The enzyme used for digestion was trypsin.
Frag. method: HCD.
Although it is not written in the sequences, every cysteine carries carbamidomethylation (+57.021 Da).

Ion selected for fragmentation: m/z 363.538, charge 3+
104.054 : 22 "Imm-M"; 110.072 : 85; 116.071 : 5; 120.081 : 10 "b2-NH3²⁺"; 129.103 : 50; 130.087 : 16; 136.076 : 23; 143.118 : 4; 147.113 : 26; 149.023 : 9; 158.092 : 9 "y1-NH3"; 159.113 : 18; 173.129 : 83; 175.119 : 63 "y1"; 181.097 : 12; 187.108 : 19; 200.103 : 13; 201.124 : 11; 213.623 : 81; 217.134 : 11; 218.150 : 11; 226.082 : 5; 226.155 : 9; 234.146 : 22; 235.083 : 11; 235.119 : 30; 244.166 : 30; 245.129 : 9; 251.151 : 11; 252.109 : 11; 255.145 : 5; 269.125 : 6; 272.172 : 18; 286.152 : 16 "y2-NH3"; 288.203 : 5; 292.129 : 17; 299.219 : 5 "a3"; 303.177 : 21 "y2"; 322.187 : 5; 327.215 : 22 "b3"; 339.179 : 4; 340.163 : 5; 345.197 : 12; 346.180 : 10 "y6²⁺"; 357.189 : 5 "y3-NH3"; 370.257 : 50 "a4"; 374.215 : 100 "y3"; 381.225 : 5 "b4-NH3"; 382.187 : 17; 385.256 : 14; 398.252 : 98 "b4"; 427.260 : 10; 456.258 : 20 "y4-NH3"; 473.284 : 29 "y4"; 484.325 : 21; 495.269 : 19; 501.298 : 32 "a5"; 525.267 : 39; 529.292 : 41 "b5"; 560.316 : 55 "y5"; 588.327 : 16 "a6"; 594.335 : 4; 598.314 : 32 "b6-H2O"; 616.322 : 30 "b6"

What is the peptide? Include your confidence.
RVAAMSVAQR
Confidence in the match: high

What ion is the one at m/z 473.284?
m/z 473.284 = y4; the last 4 residues (VAQR), charge 1+.

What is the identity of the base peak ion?
The ion y3 accounts for m/z 374.215: the last 3 residues (AQR), charge 1+.

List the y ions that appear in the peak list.
y1, y2, y3, y4, y5 and y6.

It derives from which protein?
ATP-dependent RNA helicase DHX15 (DHX15, O43143, Homo sapiens), residues 195 to 204; it is shared, with other genes numbering 1.